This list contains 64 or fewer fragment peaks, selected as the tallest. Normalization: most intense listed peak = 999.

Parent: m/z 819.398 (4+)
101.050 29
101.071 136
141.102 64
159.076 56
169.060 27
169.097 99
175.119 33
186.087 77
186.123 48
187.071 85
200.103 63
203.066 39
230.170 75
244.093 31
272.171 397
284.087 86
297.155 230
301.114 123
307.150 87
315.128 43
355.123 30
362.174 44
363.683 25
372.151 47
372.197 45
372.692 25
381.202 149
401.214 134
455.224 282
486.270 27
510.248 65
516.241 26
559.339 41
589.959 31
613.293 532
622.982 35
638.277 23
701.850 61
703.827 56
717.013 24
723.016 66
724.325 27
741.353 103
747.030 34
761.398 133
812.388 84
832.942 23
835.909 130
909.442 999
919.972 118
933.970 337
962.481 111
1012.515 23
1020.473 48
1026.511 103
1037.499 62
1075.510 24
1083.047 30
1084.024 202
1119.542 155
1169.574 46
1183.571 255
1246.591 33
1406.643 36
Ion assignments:
m/z 175.119: y_1
m/z 272.171: y_2
m/z 401.214: y_3
m/z 516.241: y_4
m/z 613.293: y_5
m/z 307.150: y_5^2+
m/z 741.353: y_6
m/z 812.388: y_7
m/z 909.442: y_8
m/z 455.224: y_8^2+
m/z 1037.499: y_9
m/z 203.066: b_2
m/z 761.398: b_5
m/z 381.202: b_5^2+
m/z 486.270: b_7^2+
m/z 1246.591: b_9
m/z 701.850: b_10^2+
m/z 835.909: b_14^2+
m/z 589.959: b_15^3+
m/z 933.970: b_16^2+
m/z 622.982: b_16^3+
m/z 962.481: b_17^2+
m/z 1026.511: b_18^2+
m/z 1084.024: b_19^2+
m/z 723.016: b_19^3+
m/z 1119.542: b_20^2+
m/z 1183.571: b_21^2+
m/z 724.325: y_6-NH3
m/z 362.174: y_6-H2O^2+
m/z 1020.473: y_9-NH3
m/z 510.248: y_9-H2O^2+
m/z 372.197: b_5-H2O^2+
m/z 372.692: b_5-NH3^2+
m/z 1075.510: b_19-NH3^2+
m/z 141.102: int. PA-CO
m/z 159.076: int. DA-CO
m/z 169.097: int. PA
m/z 186.087: int. GQ
m/z 187.071: int. DA
m/z 200.103: int. AQ
m/z 244.093: int. QD
m/z 297.155: int. AQP
m/z 301.114: int. GQD
m/z 315.128: int. QDA
m/z 372.151: int. GQDA
m/z 559.339: int. SNK[TMT6plex]
m/z 638.277: int. PAQPDE
m/z 101.071: imm(Q)
m/z 230.170: whole tag
ID: SDSNK[TMT6plex]PLC[Carbamidomethyl]DRPGGGPVGQDAQPAQPDEPR (prob. 99%)
Modifications: a TMT 6/10/11-plex tag on K5 and carbamidomethylation on C8; Theoretical neutral mass: 3273.5636 Da; Intensity explained: 91%; Bond coverage: 20 of 28; From protein: Alkyl hydroperoxide reductase C (DQK91_16965, A0A6P1ZCI2); Residues: 2-30; Measured neutral mass: 3273.563 Da; Residues the ladder does not order: S1-D2, S3-K5, P6-L7, C8-D9, P11-G14

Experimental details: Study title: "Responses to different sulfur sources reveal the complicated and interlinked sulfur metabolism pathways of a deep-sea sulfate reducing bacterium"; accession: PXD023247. Species sampled: Oceanidesulfovibrio marinus. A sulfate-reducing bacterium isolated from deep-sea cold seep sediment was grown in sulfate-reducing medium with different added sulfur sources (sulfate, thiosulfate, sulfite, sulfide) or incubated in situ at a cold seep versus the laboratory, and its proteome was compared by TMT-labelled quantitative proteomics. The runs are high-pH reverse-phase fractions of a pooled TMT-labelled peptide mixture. Experimental condition: run type: fraction series; strain: CS1; material: cells. Protease for the digest: trypsin. Data were collected with HCD fragmentation on Q Exactive Plus.